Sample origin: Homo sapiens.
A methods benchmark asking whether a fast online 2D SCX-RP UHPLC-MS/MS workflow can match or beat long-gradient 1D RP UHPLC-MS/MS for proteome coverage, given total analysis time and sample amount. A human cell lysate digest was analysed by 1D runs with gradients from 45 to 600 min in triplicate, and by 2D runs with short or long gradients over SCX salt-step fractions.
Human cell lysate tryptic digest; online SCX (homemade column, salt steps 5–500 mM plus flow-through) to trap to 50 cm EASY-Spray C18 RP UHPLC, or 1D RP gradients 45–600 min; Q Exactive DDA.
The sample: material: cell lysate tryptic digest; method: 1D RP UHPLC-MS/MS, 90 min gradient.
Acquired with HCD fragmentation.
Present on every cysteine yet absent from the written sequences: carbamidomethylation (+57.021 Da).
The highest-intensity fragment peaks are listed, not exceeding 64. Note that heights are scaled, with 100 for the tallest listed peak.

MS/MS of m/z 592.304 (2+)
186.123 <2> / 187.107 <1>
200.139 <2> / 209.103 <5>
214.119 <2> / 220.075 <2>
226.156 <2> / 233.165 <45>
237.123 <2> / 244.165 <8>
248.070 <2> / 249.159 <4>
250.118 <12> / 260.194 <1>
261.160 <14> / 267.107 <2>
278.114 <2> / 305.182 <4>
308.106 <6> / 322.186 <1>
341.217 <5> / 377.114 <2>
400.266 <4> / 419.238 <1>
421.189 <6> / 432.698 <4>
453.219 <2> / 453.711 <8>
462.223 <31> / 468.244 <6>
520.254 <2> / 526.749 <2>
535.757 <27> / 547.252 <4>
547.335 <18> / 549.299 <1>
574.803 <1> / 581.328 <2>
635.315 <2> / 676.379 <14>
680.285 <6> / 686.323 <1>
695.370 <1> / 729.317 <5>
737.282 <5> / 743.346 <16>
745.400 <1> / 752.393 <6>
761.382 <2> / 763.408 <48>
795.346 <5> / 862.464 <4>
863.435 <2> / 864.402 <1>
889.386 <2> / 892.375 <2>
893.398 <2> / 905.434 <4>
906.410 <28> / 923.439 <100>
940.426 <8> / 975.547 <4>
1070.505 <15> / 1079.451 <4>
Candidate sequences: {"LFCSEFRPK": "confident"}
Modifications: only the fixed ones
Molecular formula: C54H82N14O14S
Calculated mass: 1182.5856 Da
Bond coverage: 7 of 8
Residues the ladder does not order: P8-K9
Peak identities: 220.08 [internal-CS-CO], 226.16 [y2-H2O+], 233.17 [a2+], 244.17 [y2+], 248.07 [internal-CS], 261.16 [b2+], 308.11 [internal-FC], 377.11 [internal-CSE], 400.27 [y3+], 421.19 [b3+], 453.22 [y7-H2O++], 453.71 [y7-NH3++], 462.22 [y7++], 520.25 [internal-SEFR], 526.75 [y8-H2O++], 535.76 [y8++], 547.34 [y4+], 676.38 [y5+], 745.40 [y6-H2O+], 763.41 [y6+], 905.43 [y7-H2O+], 906.41 [y7-NH3+], 923.44 [y7+], 940.43 [b7+], 1070.51 [y8+]